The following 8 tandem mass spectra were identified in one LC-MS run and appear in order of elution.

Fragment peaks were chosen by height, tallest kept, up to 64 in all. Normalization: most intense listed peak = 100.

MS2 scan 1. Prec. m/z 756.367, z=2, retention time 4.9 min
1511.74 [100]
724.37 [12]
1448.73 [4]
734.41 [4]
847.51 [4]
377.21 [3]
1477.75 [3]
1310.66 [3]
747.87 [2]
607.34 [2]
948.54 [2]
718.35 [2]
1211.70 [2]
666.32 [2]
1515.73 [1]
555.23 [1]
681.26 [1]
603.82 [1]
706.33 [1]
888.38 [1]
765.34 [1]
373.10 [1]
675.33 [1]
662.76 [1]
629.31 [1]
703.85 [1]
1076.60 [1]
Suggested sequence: SNSM[+15.9949]QTIQKTTTR (very likely)
Chemical formula: C59H106N20O24S
Observed mass: 1510.719 Da
Peaks accounted for:
377.21: y3
734.41: y6
847.51: y7
948.54: y8
1076.60: y9
1310.66: y11
603.82: y10-NH3 2+
703.85: y12-H2O 2+
888.38: b8-H2O
724.37: p-CH4SO 2+
747.87: p-NH3 2+
1511.74: p

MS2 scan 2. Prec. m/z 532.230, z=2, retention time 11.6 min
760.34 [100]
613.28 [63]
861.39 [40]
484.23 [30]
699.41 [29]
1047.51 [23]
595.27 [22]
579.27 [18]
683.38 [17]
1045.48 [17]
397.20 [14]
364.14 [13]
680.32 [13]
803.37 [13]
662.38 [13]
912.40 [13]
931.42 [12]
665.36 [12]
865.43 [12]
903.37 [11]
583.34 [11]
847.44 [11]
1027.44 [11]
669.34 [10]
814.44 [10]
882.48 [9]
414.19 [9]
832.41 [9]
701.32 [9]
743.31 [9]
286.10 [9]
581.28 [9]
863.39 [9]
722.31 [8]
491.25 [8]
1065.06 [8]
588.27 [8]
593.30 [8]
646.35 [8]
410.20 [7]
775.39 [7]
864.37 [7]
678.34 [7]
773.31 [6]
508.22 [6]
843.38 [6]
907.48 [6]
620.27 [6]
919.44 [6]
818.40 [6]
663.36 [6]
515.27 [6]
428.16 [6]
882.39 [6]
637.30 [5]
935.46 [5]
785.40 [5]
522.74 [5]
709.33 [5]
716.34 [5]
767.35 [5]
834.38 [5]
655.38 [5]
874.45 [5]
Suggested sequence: DSTFESKSY (near certain)
Chemical formula: C46H66N10O19
Observed mass: 1062.445 Da
Peaks accounted for:
397.20: y3
484.23: y4
613.28: y5
760.34: y6
861.39: y7
882.39: b8
595.27: y5-H2O
743.31: y6-NH3
843.38: y7-H2O
286.10: b3-H2O
864.37: b8-H2O

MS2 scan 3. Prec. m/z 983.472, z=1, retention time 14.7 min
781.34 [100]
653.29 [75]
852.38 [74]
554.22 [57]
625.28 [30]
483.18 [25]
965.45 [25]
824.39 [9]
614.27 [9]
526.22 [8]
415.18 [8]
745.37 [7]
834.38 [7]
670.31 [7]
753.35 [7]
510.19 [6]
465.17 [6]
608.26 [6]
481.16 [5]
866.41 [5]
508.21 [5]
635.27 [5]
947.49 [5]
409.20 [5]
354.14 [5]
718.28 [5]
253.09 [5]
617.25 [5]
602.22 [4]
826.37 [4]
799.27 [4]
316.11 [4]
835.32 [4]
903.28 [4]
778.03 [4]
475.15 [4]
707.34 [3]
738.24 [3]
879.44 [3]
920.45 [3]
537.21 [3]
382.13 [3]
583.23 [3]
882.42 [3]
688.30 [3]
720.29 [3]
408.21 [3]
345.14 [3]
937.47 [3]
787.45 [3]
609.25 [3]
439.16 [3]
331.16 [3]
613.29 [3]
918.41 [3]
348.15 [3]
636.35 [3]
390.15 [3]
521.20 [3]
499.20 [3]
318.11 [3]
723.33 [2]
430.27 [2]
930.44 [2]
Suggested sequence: THDEAVQAL (near certain)
Chemical formula: C41H66N12O16
Observed mass: 982.465 Da
Peaks accounted for:
430.27: y4
745.37: y7
882.42: y8
354.14: b3
483.18: b4
554.22: b5
653.29: b6
781.34: b7
852.38: b8
465.17: b4-H2O
635.27: b6-H2O
834.38: b8-H2O
526.22: a5
625.28: a6
753.35: a7
824.39: a8
965.45: p-H2O
316.11: DEA internal
382.13: HDE internal
415.18: DEAV internal

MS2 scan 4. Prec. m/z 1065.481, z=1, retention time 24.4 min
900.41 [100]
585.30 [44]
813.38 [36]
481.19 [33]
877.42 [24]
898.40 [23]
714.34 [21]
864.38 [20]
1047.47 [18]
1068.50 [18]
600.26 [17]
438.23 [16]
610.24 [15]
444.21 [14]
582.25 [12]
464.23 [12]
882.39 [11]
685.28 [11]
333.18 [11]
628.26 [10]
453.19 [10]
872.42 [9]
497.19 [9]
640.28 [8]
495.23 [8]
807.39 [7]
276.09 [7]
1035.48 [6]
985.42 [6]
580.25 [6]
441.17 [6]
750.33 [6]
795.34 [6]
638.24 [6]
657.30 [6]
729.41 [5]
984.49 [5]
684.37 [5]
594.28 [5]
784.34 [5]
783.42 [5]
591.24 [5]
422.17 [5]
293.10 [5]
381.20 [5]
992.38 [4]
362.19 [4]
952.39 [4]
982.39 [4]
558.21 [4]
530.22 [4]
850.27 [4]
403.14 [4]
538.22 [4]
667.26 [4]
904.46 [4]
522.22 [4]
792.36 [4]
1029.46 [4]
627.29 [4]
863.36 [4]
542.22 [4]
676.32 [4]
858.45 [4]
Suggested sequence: STYEFGKSF (near certain)
Chemical formula: C50H68N10O16
Observed mass: 1064.474 Da
Peaks accounted for:
381.20: y3
438.23: y4
585.30: y5
714.34: y6
877.42: y7
481.19: b4
628.26: b5
685.28: b6
813.38: b7
900.41: b8
610.24: b5-H2O
667.26: b6-H2O
882.39: b8-H2O
600.26: a5
872.42: a8
1047.47: p-H2O

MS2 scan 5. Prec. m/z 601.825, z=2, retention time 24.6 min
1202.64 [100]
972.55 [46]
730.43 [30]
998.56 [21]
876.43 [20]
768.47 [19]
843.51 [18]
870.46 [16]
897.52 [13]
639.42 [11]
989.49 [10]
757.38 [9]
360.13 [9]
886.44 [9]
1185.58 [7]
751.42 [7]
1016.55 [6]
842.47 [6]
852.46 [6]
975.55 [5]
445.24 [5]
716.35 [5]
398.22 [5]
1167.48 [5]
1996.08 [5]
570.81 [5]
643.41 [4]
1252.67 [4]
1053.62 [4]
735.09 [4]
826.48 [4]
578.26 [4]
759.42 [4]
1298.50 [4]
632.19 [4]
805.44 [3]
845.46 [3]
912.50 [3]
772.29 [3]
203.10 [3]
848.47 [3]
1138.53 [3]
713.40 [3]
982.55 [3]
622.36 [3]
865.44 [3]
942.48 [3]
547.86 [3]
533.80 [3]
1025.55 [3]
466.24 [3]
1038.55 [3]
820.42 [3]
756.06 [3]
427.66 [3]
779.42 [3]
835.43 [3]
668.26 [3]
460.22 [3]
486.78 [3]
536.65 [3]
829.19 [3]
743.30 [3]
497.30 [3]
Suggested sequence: TEELQRIKW (near certain)
Chemical formula: C54H87N15O16
Observed mass: 1201.635 Da
Peaks accounted for:
730.43: y5
843.51: y6
972.55: y7
486.78: y7 2+
360.13: b3
757.38: b6
870.46: b7
998.56: b8
713.40: y5-NH3
826.48: y6-NH3
852.46: b7-H2O
203.10: a2
842.47: a7
1202.64: p

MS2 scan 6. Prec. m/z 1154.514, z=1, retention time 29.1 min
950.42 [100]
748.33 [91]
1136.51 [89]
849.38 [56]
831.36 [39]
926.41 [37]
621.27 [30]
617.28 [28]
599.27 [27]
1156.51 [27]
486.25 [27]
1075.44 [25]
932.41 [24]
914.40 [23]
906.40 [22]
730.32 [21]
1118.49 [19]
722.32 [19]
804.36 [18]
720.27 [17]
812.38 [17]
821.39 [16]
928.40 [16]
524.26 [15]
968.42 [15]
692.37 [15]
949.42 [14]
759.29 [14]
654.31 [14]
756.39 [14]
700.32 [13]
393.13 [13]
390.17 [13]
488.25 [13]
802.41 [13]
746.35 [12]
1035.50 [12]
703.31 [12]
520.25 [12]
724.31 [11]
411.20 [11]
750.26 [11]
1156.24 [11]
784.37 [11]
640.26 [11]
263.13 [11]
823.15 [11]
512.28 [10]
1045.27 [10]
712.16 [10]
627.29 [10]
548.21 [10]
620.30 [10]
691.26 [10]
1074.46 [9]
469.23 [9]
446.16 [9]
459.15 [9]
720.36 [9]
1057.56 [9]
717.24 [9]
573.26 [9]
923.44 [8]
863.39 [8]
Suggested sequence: EVKEMMTTW (near certain)
Chemical formula: C50H79N11O16S2
Observed mass: 1153.507 Da
Peaks accounted for:
926.41: y7
486.25: b4
748.33: b6
849.38: b7
950.42: b8
469.23: b4-NH3
599.27: b5-H2O
730.32: b6-H2O
831.36: b7-H2O
932.41: b8-H2O
821.39: a7
1136.51: p-H2O
488.25: VKEM internal

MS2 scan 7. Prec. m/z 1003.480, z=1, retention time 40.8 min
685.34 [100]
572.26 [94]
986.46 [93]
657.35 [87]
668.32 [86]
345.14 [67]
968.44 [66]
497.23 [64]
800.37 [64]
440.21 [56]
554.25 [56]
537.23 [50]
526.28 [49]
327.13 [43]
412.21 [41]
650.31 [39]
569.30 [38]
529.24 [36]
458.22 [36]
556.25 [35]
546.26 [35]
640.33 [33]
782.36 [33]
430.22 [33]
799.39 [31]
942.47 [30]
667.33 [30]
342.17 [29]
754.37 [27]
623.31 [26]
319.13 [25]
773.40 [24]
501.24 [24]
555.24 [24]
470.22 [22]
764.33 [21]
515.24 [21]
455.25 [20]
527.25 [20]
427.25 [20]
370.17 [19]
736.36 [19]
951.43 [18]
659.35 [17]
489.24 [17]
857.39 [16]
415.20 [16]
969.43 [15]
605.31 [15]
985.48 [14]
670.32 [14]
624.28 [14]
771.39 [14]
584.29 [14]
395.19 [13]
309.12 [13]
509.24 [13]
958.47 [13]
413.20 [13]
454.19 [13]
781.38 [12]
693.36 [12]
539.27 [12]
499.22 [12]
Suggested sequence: ETNIGGLNW (near certain)
Chemical formula: C44H66N12O15
Observed mass: 1002.473 Da
Peaks accounted for:
319.13: y2
489.24: y4
546.26: y5
659.35: y6
773.40: y7
345.14: b3
458.22: b4
515.24: b5
572.26: b6
685.34: b7
799.39: b8
529.24: y5-NH3
857.39: y8-NH3
440.21: b4-H2O
497.23: b5-H2O
554.25: b6-H2O
555.24: b6-NH3
667.33: b7-H2O
668.32: b7-NH3
781.38: b8-H2O
782.36: b8-NH3
430.22: a4
657.35: a7
771.39: a8
985.48: p-H2O
986.46: p-NH3
342.17: NIGG internal

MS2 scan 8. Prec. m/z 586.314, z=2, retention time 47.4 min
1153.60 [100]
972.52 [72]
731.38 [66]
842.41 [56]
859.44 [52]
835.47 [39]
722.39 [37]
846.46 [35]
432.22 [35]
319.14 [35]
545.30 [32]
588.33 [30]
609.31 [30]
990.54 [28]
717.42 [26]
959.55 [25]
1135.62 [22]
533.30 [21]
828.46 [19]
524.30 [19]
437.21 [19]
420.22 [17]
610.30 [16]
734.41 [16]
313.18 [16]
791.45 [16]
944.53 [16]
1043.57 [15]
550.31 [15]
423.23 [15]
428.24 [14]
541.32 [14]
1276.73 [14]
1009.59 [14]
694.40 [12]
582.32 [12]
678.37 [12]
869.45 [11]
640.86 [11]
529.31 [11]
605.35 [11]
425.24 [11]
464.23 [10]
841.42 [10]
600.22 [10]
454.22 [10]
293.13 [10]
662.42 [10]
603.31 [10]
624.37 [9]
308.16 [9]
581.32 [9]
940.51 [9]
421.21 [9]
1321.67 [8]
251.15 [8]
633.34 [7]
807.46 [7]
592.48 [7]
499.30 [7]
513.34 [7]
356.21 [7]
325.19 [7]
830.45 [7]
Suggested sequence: QAIQWILHY (near certain)
Chemical formula: C57H82N14O13
Observed mass: 1170.613 Da
Peaks accounted for:
319.14: y2
432.22: y3
545.30: y4
731.38: y5
859.44: y6
972.52: y7
1043.57: y8
313.18: b3
990.54: b8
842.41: y6-NH3
423.23: b4-H2O
609.31: b5-H2O
610.30: b5-NH3
722.39: b6-H2O
835.47: b7-H2O
251.15: LH internal
550.31: WILH internal
Another precursor seems to contribute: NPIELAIKSW, charge 2, m/z 585.82; its peaks: b3 325.19, y3 420.22, b4 454.22, y4 533.30, y6 717.42, y7 846.46, y8 959.55

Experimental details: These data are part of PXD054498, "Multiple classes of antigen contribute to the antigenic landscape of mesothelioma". Origin (species): Homo sapiens. Recorded for this sample: material: pleural effusion cells; clinical group: epithelioid malignant pleural mesothelioma; extract: HLA class I peptides (W6/32 immunoprecipitation). The peptides were not produced by a protease digestion step. Note that the instrument was Bruker Daltonics timsTOF series.